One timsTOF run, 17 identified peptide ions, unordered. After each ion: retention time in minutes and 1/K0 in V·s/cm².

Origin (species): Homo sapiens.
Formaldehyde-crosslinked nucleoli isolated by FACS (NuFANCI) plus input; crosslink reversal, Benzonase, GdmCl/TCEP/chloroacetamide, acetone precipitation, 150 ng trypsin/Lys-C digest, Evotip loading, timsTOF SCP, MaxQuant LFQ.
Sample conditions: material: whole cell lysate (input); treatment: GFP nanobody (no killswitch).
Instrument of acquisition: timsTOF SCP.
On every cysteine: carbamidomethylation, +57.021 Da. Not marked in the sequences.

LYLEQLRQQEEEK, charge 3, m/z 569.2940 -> 1/K0 0.839, RT 28.2 min
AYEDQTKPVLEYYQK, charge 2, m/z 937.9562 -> 1/K0 1.140, RT 27.8 min
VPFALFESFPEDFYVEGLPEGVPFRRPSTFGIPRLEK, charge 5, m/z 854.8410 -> 1/K0 1.050, RT 61.7 min
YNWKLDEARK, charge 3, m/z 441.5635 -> 1/K0 0.721, RT 19.6 min
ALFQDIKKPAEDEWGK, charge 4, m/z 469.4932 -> 1/K0 0.791, RT 32.3 min
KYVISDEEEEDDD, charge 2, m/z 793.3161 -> 1/K0 1.002, RT 19.2 min
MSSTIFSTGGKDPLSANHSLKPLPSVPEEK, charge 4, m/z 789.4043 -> 1/K0 1.019, RT 38.4 min
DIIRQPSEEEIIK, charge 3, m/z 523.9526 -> 1/K0 0.828, RT 30.3 min
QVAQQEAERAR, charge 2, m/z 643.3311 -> 1/K0 0.964, RT 11.0 min
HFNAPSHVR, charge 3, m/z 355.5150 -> 1/K0 0.712, RT 11.9 min
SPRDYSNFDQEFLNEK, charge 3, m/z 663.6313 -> 1/K0 0.864, RT 34.7 min
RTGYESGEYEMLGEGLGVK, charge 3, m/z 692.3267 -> 1/K0 0.956, RT 37.3 min
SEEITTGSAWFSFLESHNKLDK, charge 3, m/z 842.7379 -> 1/K0 1.076, RT 48.3 min
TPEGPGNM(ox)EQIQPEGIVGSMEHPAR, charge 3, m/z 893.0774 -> 1/K0 1.100, RT 40.1 min
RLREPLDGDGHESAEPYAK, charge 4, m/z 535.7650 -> 1/K0 0.886, RT 18.1 min
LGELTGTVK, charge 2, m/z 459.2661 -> 1/K0 0.780, RT 21.7 min
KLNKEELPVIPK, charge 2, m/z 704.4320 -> 1/K0 1.012, RT 25.8 min